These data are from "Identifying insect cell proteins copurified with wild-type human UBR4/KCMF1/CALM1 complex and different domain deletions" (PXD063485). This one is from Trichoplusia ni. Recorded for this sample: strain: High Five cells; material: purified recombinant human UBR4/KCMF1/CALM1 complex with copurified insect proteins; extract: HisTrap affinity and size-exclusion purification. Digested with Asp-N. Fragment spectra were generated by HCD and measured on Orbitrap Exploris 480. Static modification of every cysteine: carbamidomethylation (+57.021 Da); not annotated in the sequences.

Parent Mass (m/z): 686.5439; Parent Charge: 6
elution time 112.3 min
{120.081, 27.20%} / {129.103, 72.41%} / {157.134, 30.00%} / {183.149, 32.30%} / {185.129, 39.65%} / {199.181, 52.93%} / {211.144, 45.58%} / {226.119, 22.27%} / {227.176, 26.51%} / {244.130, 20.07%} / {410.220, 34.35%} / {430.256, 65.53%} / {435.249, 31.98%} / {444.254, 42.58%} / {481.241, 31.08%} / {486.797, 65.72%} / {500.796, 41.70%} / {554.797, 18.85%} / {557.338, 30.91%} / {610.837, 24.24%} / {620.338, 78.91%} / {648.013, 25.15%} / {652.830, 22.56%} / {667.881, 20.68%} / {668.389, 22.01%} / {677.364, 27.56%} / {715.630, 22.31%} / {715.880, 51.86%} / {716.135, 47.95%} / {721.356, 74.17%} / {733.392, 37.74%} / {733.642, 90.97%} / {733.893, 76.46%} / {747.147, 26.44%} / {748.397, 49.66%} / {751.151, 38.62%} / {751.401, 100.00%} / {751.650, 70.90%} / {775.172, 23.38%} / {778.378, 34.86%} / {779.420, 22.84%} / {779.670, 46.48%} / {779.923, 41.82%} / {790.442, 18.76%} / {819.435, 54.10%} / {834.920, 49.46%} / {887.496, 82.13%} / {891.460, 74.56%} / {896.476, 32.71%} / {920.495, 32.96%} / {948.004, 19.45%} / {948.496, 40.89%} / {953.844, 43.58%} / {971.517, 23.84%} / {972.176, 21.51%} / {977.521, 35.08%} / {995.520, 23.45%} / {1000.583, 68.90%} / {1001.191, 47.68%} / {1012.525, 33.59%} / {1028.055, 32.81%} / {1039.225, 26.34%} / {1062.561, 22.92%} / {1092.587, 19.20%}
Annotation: 620.338 [y_5], 748.397 [y_6 +Q], 819.435 [y_7 +A], 410.220 [y_7^2+], 652.830 [y_12^2+], 721.356 [y_13^2+ +H], 481.241 [y_13^3+], 778.378 [y_14^2+ +N], 834.920 [y_15^2+ +L], 891.460 [y_16^2+ +L], 948.004 [y_17^2+ +I], 1012.525 [y_18^2+ +E], 896.476 [y_24^3+], 953.844 [y_26^3+ +TA], 977.521 [y_27^3+ +A], 1001.191 [y_28^3+ +A], 244.130 [b_2 +DK], 677.364 [b_6], 887.496 [b_8 +PL], 444.254 [b_8^2+], 1000.583 [b_9 +I], 500.796 [b_9^2+], 557.338 [b_10^2+ +L], 129.103 [y_1-18], 226.119 [b_2-18], 435.249 [b_8-18^2+], 157.134 [int LA-28], 183.149 [int PL-28], 185.129 [int LA], 199.181 [int LI-28], 211.144 [int PL], 227.176 [int LI], 120.081 [Imm-F]
Proposed peptide: DKKGFTPLILAATAGHEKIVEILLNHGADIEAQSERTK, 90%
PTMs: none
Formula: C182H301N51O57
Calculated monoisotopic mass: 4113.2222 Da
Matched intensity: 54%
Bonds covered: 18 of 37
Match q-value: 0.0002
Protein's organism: Trichoplusia ni